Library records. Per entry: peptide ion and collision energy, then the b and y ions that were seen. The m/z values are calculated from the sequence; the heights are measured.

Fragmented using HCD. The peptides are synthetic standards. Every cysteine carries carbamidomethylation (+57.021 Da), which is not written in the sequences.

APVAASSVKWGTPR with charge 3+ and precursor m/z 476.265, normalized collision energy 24
580.315[100] [y11^2]
629.849[100] [y12^2]
544.796[29] [y10^2]
616.320[21] [y5]
678.375[21] [y13^2]
169.097[19] [b2]
509.277[12] [y9^2]
268.166[10] [b3]
430.241[10] [y4]
339.203[6] [b4]
372.711[4] [y6^2]
744.415[4] [y6]
308.664[3] [y5^2]
373.219[3] [y3]
465.761[3] [y8^2]
410.240[1] [b5]

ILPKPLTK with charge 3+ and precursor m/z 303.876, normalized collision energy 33
458.297[100] [y4]
248.160[76] [y2]
147.113[27] [y1]
361.245[19] [y3]
586.392[18] [y5]
342.226[11] [y6^2]
683.445[6] [y6]
227.175[4] [b2]
229.652[3] [y4^2]
293.700[1] [y5^2]

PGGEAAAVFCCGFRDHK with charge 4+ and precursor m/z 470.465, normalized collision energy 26
613.763[100] [y9^2]
554.257[42] [b7]
483.220[33] [b6]
663.298[33] [y10^2]
540.229[30] [y8^2]
412.183[20] [b5]
284.172[15] [y2]
341.146[15] [b4]
698.816[15] [y11^2]
409.511[8] [y9^3]
653.325[7] [b8]
147.113[6] [y1]
442.534[4] [y10^3]
460.214[4] [y7^2]
919.420[4] [y7]
155.081[3] [b2]
212.103[2] [b3]
759.390[1] [y6]

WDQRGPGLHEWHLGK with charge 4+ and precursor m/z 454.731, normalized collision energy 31
543.946[100] [y14^3]
505.604[77] [y13^3]
538.264[44] [b13^3]
204.134[41] [y2]
454.277[25] [y4]
317.218[24] [y3]
453.733[22] [y7^2]
147.113[21] [y1]
769.399[20] [y6]
640.357[17] [y5]
615.823[14] [y11^2]
557.271[7] [b14^3]
588.781[7] [b10^2]
906.458[7] [y7]
462.918[5] [y12^3]
320.682[4] [y5^2]
1176.554[4] [b10]
227.642[3] [y4^2]
302.114[3] [b2]
385.203[3] [y6^2]
510.275[3] [y8^2]
587.312[3] [y10^2]
750.350[2] [b12^2]
302.824[1] [y7^3]
910.453[1] [b8]

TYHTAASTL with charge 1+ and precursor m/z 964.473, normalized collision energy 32
402.177[100] [b3]
574.262[50] [b5]
503.225[48] [b4]
645.299[48] [b6]
700.362[33] [y7]
732.331[15] [b7]

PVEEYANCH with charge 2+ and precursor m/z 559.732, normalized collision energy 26
922.336[100] [y7]
197.128[63] [b2]
664.251[29] [y5]
1021.404[27] [y8]
793.293[25] [y6]
455.214[24] [b4]
326.171[23] [b3]
501.187[23] [y4]
156.077[17] [y1]
316.107[16] [y2]
430.150[10] [y3]
618.277[5] [b5]

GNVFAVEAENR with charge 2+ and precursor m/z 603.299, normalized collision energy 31
788.390[100] [y7]
935.458[96] [y8]
172.072[84] [b2]
717.357[70] [b7]
618.284[52] [y5]
271.140[46] [b3]
489.242[38] [y4]
289.162[16] [y2]
418.204[10] [y3]
175.119[9] [y1]
1034.526[8] [y9]
588.314[3] [b6]

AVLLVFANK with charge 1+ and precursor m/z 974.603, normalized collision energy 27
479.261[100] [y4]
397.281[96] [b4]
496.349[79] [b5]
284.197[52] [b3]
643.418[46] [b6]
578.330[41] [y5]
714.455[37] [b7]
332.193[29] [y3]
691.414[23] [y6]
804.498[19] [y7]
261.156[18] [y2]
828.498[11] [b8]

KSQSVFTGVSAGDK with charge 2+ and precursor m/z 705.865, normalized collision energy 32
881.436[100] [y9]
477.230[79] [y5]
734.368[56] [y8]
1282.627[53] [y13]
1067.537[51] [y11]
633.320[48] [y7]
319.161[36] [y3]
390.198[31] [y4]
980.505[31] [y10]
147.113[26] [y1]
530.293[21] [b5]
262.140[20] [y2]
1195.595[18] [y12]
216.134[16] [b2]
1264.617[15] [b13]
344.193[12] [b3]
934.499[11] [b9]
576.299[9] [y6]
835.431[9] [b8]
431.225[7] [b4]
677.362[7] [b6]
778.409[7] [b7]
1021.531[5] [b10]
1092.568[4] [b11]
641.817[3] [y13^2]
1149.590[3] [b12]
511.269[2] [b10^2]

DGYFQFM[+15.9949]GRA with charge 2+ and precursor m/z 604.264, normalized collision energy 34
597.281[100] [y5]
725.340[78] [y6]
336.119[68] [b3]
872.408[62] [y7]
303.178[32] [y3]
450.213[32] [y4]
173.056[8] [b2]
436.708[7] [y7^2]
483.187[7] [b4]
246.156[3] [y2]
363.174[3] [y6^2]
299.144[2] [y5^2]
1035.472[2] [y8]
611.246[1] [b5]